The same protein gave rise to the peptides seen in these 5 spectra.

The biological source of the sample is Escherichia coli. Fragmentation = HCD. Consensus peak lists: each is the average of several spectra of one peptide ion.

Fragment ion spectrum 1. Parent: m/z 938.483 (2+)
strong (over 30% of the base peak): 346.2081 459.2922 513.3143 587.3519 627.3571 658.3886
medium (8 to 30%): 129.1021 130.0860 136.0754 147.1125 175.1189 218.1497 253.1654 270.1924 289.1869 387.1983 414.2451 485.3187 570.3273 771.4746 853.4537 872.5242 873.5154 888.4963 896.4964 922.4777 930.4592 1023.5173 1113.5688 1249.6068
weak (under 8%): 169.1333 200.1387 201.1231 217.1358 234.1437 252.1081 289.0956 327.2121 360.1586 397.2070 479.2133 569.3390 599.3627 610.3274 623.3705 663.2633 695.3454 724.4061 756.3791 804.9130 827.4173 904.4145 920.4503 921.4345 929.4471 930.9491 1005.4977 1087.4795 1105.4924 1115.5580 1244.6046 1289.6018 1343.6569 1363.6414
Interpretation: LRGSVNPEC[Trioxidation]TLAQLGAAK
Estimated confidence: confident
Matched peaks:
y1-H2O 129.10
y1-NH3 130.09
y1 147.11
y2-H2O 200.14
y2-NH3 201.12
y2 218.15
b2-NH3 253.17
b2 270.19
y3 289.19
b3 327.21
y4 346.21
b4 414.25
y5 459.29
a5 485.32
b5 513.31
y6-NH3 570.33
y6 587.35
a6 599.36
b6-NH3 610.33
b6 627.36
y7 658.39
internal-PEC[Trioxidation]TLA 663.26
b7 724.41
y8 771.47
b8 853.45
y9 872.52
y9 isotope 873.52
y10-H2O 1005.50
y10 1023.52
b10-H2O 1087.48
b10 1105.49
y12 1249.61
y13 1363.64

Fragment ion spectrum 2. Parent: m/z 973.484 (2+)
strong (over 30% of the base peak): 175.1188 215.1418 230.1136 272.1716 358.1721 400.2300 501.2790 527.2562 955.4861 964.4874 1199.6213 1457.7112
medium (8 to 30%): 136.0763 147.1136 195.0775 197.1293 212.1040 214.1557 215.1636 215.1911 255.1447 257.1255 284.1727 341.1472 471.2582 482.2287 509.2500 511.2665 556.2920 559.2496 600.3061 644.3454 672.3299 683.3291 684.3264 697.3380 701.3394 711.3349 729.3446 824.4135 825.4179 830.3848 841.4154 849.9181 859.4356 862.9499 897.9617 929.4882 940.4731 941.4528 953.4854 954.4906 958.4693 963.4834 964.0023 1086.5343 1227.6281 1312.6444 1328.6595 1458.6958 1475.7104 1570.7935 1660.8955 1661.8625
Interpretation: TQQIEELQKEW[Dioxidation]TQPR
Estimated confidence: confident
Matched peaks:
y1 175.12
b2-H2O 212.10
b2 230.11
y2-NH3 255.14
internal-QQ 257.13
y2 272.17
b3-NH3 341.15
b3 358.17
y3 400.23
b4 471.26
y4 501.28
b5 600.31
y5-H2O 701.34
b6-H2O 711.33
b6 729.34
b7-H2O 824.41
y6-H2O 830.38
y13-H2O++ 849.92
y7-H2O 958.47
precursor-H2O++ 964.49
y8-H2O 1086.53
y9-H2O 1199.62
b10 1227.63
y10-H2O 1328.66
y11-H2O 1457.71
y11-NH3 1458.70
y11 1475.71
y12-H2O 1570.79

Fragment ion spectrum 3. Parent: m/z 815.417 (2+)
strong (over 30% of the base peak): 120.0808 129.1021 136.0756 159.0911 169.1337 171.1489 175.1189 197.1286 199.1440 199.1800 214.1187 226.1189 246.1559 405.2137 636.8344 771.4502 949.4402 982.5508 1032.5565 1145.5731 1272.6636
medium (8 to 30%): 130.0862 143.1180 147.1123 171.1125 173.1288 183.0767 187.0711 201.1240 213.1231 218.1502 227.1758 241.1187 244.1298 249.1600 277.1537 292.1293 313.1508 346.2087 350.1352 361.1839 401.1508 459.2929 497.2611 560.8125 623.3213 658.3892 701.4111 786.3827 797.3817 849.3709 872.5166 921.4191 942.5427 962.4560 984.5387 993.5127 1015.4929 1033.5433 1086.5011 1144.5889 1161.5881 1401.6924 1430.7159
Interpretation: GSVNPE[Methyl]C[Carbamidomethyl]TLAQLGAAK
Estimated confidence: confident
Matched peaks:
y1-H2O 129.10
y1-NH3 130.09
y1 147.11
y2-NH3 201.12
y2 218.15
b3-H2O 226.12
b3 244.13
y4 346.21
internal-PE[Methyl]C[Carbamidomethyl] 401.15
y5 459.29
y12++ 636.83
y7 658.39
y9 872.52
y10 1032.56
y10 isotope 1033.54
y12 1272.66

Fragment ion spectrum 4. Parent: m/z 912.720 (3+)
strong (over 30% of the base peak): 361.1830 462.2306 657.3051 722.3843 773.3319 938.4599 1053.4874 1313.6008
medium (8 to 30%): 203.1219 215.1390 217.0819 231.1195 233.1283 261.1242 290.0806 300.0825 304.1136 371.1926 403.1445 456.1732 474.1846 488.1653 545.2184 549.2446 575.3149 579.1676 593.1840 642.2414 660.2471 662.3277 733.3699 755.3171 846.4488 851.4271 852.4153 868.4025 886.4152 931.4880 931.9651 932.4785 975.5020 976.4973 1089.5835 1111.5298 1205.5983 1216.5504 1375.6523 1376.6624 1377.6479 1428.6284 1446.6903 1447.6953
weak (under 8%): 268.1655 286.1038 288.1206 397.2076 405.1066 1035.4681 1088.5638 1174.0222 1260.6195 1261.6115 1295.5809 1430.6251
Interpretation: TDADAADLITSDC[Oxidation]DPYDSEFITGER
Estimated confidence: confident
Matched peaks:
internal-IT 215.14
b2 217.08
internal-PY-CO 233.13
internal-PY 261.12
internal-TSD-H2O 286.10
b3 288.12
internal-TSD 304.11
y3 361.18
internal-AADL 371.19
b4 403.14
b5-H2O 456.17
y4 462.23
b5 474.18
b6 545.22
y5 575.31
b7-H2O 642.24
y11++ 657.31
b7 660.25
y6 722.38
b8-H2O 755.32
b8 773.33
y7 851.43
b9-H2O 868.40
b9 886.42
y8 938.46
y9-H2O 1035.47
y9 1053.49
y10 1216.55
y11-H2O 1295.58
y11 1313.60
y12 1428.63

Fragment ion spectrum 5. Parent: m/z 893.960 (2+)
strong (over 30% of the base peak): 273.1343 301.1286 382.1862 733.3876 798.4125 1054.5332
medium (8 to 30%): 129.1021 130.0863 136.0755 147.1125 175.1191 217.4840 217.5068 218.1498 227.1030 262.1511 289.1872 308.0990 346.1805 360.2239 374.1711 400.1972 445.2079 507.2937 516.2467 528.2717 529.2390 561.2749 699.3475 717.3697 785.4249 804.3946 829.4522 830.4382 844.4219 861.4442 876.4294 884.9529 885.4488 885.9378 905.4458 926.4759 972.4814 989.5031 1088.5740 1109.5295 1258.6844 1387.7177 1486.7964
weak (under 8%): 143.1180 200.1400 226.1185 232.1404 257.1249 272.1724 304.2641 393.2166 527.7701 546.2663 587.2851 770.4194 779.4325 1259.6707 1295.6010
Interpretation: HYVEK[Acetyl]VQQPEFAAAK
Estimated confidence: confident
Matched peaks:
y1-H2O 129.10
y1-NH3 130.09
imm. Y 136.08
imm. K(ac) 143.12
y1 147.11
y2-H2O 200.14
y2 218.15
internal-QP 226.12
internal-PE 227.10
internal-QQ 257.12
a2 273.13
y3 289.19
b2 301.13
y4 360.22
internal-PEF 374.17
b3-H2O 382.19
b3 400.20
internal-PEFA 445.21
y5 507.29
internal-PEFAA 516.25
b8++ 527.77
b8++ isotope 528.27
b4 529.24
internal-PEFAAA 587.29
b5 699.35
y7 733.39
a6 770.42
b6 798.41
y8-NH3 844.42
y8 861.44
precursor-H2O++ 884.95
precursor-NH3++ 885.45
precursor-NH3++ isotope 885.94
b7 926.48
y9-NH3 972.48
y9 989.50
b8 1054.53
y10 1088.57
y11 1258.68
y11 isotope 1259.67
y12 1387.72
y13 1486.80

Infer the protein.
Isocitrate lyase (aceA, P0A9G6).

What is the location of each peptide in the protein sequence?
TQQIEELQKEWTQPR (5-19), LRGSVNPECTLAQLGAAK (35-52), GSVNPECTLAQLGAAK (37-52), TDADAADLITSDCDPYDSEFITGER (233-257), HYVEKVQQPEFAAAK (377-391).

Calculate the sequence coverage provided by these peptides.
Covered: 73 of 434 residues = 17%.